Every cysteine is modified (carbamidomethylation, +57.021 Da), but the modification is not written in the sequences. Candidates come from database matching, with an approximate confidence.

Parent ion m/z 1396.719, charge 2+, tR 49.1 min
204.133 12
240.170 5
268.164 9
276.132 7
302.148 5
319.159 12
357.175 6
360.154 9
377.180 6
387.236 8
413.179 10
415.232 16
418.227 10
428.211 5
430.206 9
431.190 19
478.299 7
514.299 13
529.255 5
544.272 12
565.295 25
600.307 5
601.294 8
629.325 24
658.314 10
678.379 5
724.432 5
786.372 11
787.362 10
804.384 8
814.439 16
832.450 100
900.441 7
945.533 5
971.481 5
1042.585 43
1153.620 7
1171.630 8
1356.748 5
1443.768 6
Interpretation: QFTALGGELAAQYSALEPLPGIFVDGK (confidence 90%)
Theoretical neutral mass: 2791.4432 Da; Matched intensity: 89%; Bond coverage: 12 of 26; Residues whose order the peaks leave open: Q1-F2, A4-E8, L9-L16, P20-G21, G26-K27
Assignments: y2 204.133 | int(LPG) 268.164 | b2 276.132 | y3 319.159 | int(LGGE) 357.175 | b3-NH3 360.154 | b3 377.180 | int(PGIF) 415.232 | y4 418.227 | b4-H2O 430.206 | b4-NH3 431.190 | int(PLPGI) 478.299 | int(PGIFV) 514.299 | b5-NH3 544.272 | y5 565.295 | b6-H2O 600.307 | b6-NH3 601.294 | int(PGIFVD) 629.325 | b7-NH3 658.314 | y6 678.379 | b8-H2O 786.372 | b8-NH3 787.362 | b8 804.384 | y8-H2O 814.439 | y8 832.450 | b9-NH3 900.441 | y9 945.533 | b10-NH3 971.481 | y10 1042.585 | y11-H2O 1153.620 | y11 1171.630

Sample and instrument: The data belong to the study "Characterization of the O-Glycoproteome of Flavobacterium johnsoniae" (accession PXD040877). Biological source: Flavobacterium johnsoniae UW101. Conditions of this sample: strain: UW101; material: soluble fraction; extract: SDS-PAGE gel bands, trypsin digest. Proteins were subjected to digestion with trypsin. Spectra from Orbitrap Fusion Lumos.